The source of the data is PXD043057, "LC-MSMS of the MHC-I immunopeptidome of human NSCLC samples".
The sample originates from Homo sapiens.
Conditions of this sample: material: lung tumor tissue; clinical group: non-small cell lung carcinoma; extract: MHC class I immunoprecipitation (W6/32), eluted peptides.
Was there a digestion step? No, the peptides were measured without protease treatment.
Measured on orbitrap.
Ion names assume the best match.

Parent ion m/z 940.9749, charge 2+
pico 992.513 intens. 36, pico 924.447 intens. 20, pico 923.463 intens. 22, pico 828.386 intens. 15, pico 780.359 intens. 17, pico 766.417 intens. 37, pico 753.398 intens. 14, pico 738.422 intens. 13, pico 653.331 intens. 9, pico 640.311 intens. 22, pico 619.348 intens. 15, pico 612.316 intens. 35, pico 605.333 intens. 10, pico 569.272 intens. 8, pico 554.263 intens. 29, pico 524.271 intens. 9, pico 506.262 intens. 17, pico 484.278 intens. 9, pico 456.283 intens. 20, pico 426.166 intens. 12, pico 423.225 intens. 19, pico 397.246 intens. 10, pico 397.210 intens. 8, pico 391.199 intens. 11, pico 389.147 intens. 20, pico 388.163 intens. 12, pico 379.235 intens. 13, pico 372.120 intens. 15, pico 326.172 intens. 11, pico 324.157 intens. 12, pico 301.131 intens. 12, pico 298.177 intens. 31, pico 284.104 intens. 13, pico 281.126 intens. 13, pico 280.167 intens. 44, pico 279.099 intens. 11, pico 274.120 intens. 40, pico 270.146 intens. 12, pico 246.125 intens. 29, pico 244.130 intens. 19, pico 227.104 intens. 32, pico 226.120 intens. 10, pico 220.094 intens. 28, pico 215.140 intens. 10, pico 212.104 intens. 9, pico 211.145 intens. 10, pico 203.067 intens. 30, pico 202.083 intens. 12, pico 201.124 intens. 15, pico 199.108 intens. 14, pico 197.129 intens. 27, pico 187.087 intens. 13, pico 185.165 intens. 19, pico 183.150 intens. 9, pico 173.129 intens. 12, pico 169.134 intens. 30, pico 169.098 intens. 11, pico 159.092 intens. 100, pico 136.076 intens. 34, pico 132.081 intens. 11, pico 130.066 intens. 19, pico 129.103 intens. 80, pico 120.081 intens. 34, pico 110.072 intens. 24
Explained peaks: 220.094 -> y2, 456.283 -> b4, 619.348 -> b5, 766.417 -> b6, 992.513 -> b8, 202.083 -> y2-H2O, 203.067 -> y2-NH3, 388.163 -> y3-H2O, 389.147 -> y3-NH3, 185.165 -> a2, 738.422 -> a6, 280.167 -> internal PVT-H2O, 298.177 -> internal PVT, 324.157 -> internal PEP, 326.172 -> internal EPV, 397.246 -> internal PVTV, 423.225 -> internal PEPV, 426.166 -> internal DYF, 484.278 -> internal PVTVS, 506.262 -> internal VKDY, 524.271 -> internal PEPVT, 554.263 -> internal KDYF, 120.081 -> imm. F, 136.076 -> imm. Y, 159.092 -> imm. W
Best hit: LVKDYFPEPVTVSWNS 90%
Error: -0.2 ppm
Stretches of unproven order: L1-D4, P7-E8, P9-W14, N15-S16